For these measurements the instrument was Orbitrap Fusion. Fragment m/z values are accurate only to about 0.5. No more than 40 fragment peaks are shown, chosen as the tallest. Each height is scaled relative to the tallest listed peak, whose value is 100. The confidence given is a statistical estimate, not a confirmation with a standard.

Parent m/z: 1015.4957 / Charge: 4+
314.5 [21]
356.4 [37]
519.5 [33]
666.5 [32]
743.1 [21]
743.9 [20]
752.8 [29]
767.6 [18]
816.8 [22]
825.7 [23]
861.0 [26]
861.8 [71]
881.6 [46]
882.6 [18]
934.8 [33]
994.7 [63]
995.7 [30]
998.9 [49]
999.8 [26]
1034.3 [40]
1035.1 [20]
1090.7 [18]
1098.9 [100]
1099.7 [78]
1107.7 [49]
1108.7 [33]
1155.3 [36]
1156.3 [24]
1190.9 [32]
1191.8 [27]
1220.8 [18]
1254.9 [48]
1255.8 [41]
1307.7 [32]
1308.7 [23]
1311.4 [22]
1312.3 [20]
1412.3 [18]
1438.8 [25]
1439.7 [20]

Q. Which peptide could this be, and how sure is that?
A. PEEVHHGEEEVETFAFQAEIAQLMSLIINTFYSNK[Label:13C(6)15N(2)] [confident, 99%]

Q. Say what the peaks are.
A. 356.4 [y3], 519.5 [y4], 666.5 [y5], 767.6 [y6], 816.8 [b14-18^2+], 825.7 [b14^2+], 861.0 [b15^2+], 881.6 [y7], 882.6 [y7 iso1], 934.8 [b16^2+], 994.7 [y8], 995.7 [y8 iso1], 998.9 [b17^2+], 1034.3 [b18^2+], 1090.7 [y9-17], 1098.9 [b19^2+], 1107.7 [y9], 1108.7 [y9 iso1], 1155.3 [b20^2+], 1190.9 [b21^2+], 1220.8 [y10], 1254.9 [b22^2+], 1307.7 [y11], 1308.7 [y11 iso1], 1311.4 [b23^2+], 1438.8 [y12], 1439.7 [y12 iso1]

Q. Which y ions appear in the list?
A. y3, y4, y5, y6, y7, y8, y9, y10, y11 and y12.

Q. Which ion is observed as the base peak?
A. m/z 1098.9 = b19^2+; the first 19 residues (PEEVHHGEEEVETFAFQAE), charge 2+.